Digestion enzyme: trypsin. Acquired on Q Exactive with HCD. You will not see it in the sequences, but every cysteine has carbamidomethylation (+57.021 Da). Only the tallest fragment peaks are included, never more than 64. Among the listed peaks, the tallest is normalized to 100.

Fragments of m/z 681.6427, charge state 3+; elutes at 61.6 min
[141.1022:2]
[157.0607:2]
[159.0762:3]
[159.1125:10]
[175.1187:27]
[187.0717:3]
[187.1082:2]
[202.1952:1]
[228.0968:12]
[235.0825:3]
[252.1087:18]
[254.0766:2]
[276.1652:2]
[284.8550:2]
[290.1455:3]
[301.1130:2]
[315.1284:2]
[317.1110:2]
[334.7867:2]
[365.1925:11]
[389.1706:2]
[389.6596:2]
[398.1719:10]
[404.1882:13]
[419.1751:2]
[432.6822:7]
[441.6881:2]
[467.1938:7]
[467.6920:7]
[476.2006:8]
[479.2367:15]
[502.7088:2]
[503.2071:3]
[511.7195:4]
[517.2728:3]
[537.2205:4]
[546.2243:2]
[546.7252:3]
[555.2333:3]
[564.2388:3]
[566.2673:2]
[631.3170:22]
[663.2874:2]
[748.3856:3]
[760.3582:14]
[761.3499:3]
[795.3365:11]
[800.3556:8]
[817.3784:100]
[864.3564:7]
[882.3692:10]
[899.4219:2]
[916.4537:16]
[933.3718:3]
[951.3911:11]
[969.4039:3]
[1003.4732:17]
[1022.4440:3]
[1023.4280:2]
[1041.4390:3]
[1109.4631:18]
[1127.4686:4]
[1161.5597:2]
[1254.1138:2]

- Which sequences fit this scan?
  1. NHLNSNDSSASVGENINDR 99%

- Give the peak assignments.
  y1 +R	175.1187
y2 +D	290.1455
y3 +N	404.1882
y4 +I	517.2728
y5 +N	631.3170
y6 +E	760.3582
y7 +G	817.3784
y8 +V	916.4537
y9 +S	1003.4732
b2 +NH	252.1087
b3 +L	365.1925
b4 +N	479.2367
b5 +S	566.2673
b7 +ND	795.3365
b7 2+	398.1719
b8 +S	882.3692
b8 2+	441.6881
b9 +S	969.4039
b11 +AS	1127.4686
b11 2+	564.2388
y7-NH3	800.3556
y8-NH3	899.4219
b2-NH3	235.0825
b6-NH3	663.2874
b7-H2O 2+	389.1706
b7-NH3 2+	389.6596
b8-H2O	864.3564
b8-H2O 2+	432.6822
b9-H2O	951.3911
b9-H2O 2+	476.2006
b10-H2O 2+	511.7195
b11-H2O	1109.4631
b11-H2O 2+	555.2333
int. SA	159.0762
int. SV-CO	159.1125
int. GE	187.0717
int. SV	187.1082
int. GEN	301.1130
int. SND	317.1110

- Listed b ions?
  b2, b3, b4, b5, b7, b8, b9 and b11.

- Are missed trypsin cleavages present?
  Zero missed sites.

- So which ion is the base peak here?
  m/z 817.3784 is assigned as y7, that is, the last 7 residues (GENINDR), charge 1+.